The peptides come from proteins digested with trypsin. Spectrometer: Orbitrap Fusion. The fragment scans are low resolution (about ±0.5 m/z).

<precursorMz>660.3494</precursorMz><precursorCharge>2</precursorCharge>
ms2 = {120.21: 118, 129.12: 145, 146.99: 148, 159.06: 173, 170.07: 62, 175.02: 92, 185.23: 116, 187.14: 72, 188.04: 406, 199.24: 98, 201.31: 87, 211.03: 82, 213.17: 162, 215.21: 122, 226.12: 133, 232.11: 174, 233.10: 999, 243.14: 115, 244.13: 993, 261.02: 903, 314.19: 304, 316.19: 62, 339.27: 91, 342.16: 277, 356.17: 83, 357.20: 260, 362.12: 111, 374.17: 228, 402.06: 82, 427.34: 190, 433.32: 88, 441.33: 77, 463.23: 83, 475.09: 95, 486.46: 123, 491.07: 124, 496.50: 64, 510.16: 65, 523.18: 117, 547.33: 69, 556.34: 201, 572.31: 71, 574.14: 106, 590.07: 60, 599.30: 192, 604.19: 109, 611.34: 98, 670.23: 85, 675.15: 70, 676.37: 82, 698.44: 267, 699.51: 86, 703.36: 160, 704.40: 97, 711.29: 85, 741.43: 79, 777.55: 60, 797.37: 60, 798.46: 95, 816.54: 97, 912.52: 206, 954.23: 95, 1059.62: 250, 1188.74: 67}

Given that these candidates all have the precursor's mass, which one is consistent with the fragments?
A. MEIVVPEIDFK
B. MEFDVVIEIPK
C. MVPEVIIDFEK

Pick B, MEFDVVIEIPK.

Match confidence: 99%
Fragment assignments:
129.12: y1-H2O
146.99: y1
226.12: y2-H2O
233.10: a2
243.14: b2-H2O
244.13: y2
261.02: b2
339.27: y3-H2O
357.20: y3
523.18: b4
599.30: y5
604.19: b5-H2O
698.44: y6
699.51: y6 13C
703.36: b6-H2O
797.37: y7
912.52: y8
1059.62: y9
1188.74: y10